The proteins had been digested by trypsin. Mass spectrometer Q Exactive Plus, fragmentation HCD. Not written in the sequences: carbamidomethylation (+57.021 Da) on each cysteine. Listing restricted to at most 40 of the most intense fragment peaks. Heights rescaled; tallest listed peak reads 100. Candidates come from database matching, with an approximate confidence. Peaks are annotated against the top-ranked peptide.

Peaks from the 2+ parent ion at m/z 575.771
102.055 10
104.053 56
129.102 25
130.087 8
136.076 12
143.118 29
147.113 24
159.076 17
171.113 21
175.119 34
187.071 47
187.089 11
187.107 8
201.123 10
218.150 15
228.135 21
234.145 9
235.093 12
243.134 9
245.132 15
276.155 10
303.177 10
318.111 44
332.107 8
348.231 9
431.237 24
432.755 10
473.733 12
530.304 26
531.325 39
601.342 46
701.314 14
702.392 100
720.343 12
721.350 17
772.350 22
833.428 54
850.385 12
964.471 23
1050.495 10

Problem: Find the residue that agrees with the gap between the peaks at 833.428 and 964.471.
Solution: The residue matching the gap of 131.043 is methionine (M), residue mass 131.040.

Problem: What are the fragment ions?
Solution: 102.06 imm(E) | 104.05 imm(M) | 143.12 internal AV-CO | 159.08 a2+ | 171.11 internal AV | 175.12 y1+ | 187.07 b2+ | 228.14 internal VQ | 303.18 y2+ | 318.11 b3+ | 431.24 y3+ | 473.73 y8-H2O++ | 530.30 y4+ | 601.34 y5+ | 702.39 y6+ | 833.43 y7+ | 964.47 y8+

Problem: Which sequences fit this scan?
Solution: GEMMTAVQQR [99%]

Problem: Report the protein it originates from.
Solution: RRM domain-containing protein (Mp_3g08570, A0AAF6AYQ5), residues 217 to 226 (not unique: other genes encoding it, 1).

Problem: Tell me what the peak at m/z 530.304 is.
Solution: It is y4+ at m/z 530.304: the last 4 residues (VQQR), charge 1+.

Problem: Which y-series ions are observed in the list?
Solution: y1, y2, y3, y4, y5, y6, y7 and y8.